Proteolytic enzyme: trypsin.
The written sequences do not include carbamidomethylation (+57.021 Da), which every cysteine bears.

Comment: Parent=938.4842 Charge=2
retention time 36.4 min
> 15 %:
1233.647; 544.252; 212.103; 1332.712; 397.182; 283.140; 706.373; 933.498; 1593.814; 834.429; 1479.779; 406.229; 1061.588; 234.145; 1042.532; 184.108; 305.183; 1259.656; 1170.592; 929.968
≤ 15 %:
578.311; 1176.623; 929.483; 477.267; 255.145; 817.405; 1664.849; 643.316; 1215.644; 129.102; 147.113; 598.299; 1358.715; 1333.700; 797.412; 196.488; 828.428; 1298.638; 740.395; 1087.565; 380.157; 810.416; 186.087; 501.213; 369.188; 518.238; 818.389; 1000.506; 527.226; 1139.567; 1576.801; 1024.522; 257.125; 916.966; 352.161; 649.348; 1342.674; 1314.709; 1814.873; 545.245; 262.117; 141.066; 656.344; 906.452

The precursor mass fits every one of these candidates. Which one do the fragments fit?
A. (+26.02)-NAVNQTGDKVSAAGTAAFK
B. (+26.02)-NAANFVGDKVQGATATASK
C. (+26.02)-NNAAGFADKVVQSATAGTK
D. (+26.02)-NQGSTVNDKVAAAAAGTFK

B; (+26.02)-NAANFVGDKVQGATATASK.

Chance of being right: 90%
Marked peaks:
m/z 1233.647: y(13)
m/z 544.252: b(5)
m/z 212.103: b(2)
m/z 1332.712: y(14)
m/z 397.182: b(4)
m/z 283.140: b(3)
m/z 706.373: y(8)
m/z 933.498: y(10)
m/z 1593.814: y(16)
m/z 834.429: y(9)
m/z 1479.779: y(15)
m/z 406.229: y(4)
m/z 1061.588: y(11)
m/z 234.145: y(2)
m/z 1042.532: b(10)
m/z 184.108: a(2)
m/z 305.183: y(3)
m/z 1170.592: b(11)
m/z 929.968: precursor-NH3 2+
m/z 578.311: y(6)
m/z 1176.623: y(12)
m/z 929.483: precursor-H2O 2+
m/z 477.267: y(5)
m/z 255.145: a(3)
m/z 817.405: y(9)-NH3
m/z 1664.849: y(17)
m/z 643.316: b(6)
m/z 1215.644: y(13)-H2O
m/z 129.102: y(1)-H2O
m/z 147.113: y(1)
m/z 797.412: y(16) 2+
m/z 1298.638: b(13)
m/z 740.395: y(15) 2+
m/z 380.157: b(4)-NH3
m/z 186.087: AN internal
m/z 369.188: a(4)
m/z 527.226: b(5)-NH3
m/z 1576.801: y(16)-NH3
m/z 1024.522: b(10)-H2O
m/z 257.125: AAN internal
m/z 649.348: y(7)
m/z 1314.709: y(14)-H2O
m/z 262.117: NF internal
m/z 141.066: b(1)